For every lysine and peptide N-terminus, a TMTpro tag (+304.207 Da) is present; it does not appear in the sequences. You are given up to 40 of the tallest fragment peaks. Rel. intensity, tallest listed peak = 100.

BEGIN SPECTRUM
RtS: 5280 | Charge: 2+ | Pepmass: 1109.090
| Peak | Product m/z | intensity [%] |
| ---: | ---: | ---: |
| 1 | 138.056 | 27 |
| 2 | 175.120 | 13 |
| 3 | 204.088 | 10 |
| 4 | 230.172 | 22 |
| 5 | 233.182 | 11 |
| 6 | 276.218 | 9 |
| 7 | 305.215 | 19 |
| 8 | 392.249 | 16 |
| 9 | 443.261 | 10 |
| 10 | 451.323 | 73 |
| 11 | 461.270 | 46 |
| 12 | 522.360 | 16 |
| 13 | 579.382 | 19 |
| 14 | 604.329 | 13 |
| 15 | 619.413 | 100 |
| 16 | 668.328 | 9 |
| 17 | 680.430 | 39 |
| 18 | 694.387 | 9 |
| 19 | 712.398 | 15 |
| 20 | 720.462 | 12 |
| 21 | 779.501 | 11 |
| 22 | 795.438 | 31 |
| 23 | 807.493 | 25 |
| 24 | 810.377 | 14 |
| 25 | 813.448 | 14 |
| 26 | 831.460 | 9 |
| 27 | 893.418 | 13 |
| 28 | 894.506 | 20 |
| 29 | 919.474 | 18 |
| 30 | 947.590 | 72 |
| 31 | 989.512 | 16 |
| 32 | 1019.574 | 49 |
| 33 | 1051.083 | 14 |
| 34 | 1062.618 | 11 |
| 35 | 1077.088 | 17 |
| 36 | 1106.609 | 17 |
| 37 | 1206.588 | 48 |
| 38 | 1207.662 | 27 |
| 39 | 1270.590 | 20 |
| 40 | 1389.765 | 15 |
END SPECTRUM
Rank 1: M(ox)SESLDTADPAVTGAK - near certain
Modifications: oxidation on M1; Monoisotopic mass: 2216.1492 Da; Explained intensity: 41%; Cleavages seen: 8 of 15; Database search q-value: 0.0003; Protein: Ras-related protein Rab-3A (Rab3a, P63011); Location: 187-202; Taxon: Mus musculus; Neutral mass: 2216.165 Da
Explained peaks:
305.215 → intact tag
451.323 → y1
522.360 → y2
579.382 → y3
604.329 → b3-CH4SO
668.328 → b3
680.430 → y4
779.501 → y5
919.474 → b6-CH4SO
947.590 → y7
1062.618 → y8
1077.088 → p-CH4SO(2+)
1206.588 → b9-CH4SO
1270.590 → b9

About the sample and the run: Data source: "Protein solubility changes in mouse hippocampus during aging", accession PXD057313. organism=Mus musculus. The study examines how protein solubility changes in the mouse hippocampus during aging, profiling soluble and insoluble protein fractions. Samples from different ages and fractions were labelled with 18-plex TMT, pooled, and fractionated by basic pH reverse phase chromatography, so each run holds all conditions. Sample conditions: run type: fraction series; material: hippocampus; fraction: 27. Digested with trypsin. The spectra come from Orbitrap Exploris 480, and fragmentation was by HCD.